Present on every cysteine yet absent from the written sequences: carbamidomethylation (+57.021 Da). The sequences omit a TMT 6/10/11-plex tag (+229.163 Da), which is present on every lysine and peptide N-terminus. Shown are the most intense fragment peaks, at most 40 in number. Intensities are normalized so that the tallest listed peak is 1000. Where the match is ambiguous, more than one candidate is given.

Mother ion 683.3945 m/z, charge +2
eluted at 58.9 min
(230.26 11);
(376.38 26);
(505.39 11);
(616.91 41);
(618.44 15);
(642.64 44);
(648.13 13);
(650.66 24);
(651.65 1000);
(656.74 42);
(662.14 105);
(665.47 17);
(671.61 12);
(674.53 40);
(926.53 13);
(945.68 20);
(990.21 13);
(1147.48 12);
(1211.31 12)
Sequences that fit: {"SM[+15.9949]GNLLEK": "very likely, 90%"}
PTMs: oxidation on M2
Formula: C53[13C]8H106N12[15N]2O18S
Theoretical neutral mass: 1364.7739 Da
From protein: Plakophilin-2 (PKP2, Q99959)
Location: 251-258
Organism: Homo sapiens
Order not shown by the fragments: S1-L6
Labelled peaks: 674.53 -> parent-H2O^2+ | 376.38 -> y(1) | 505.39 -> y(2)

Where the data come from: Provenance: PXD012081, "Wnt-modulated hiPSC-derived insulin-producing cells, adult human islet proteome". In terms of species, the sample is from Homo sapiens. Experimental condition: run type: fraction series; material: hiPSC-derived pancreatic endocrine cells and adult pancreatic islets (mixed in TMT pool); extract: basic pH reversed-phase peptide fraction. Digestion of the proteins employed trypsin. Mass spectrometer Orbitrap Fusion, fragmentation CID. MS2 resolution: low (0.5 m/z tolerance).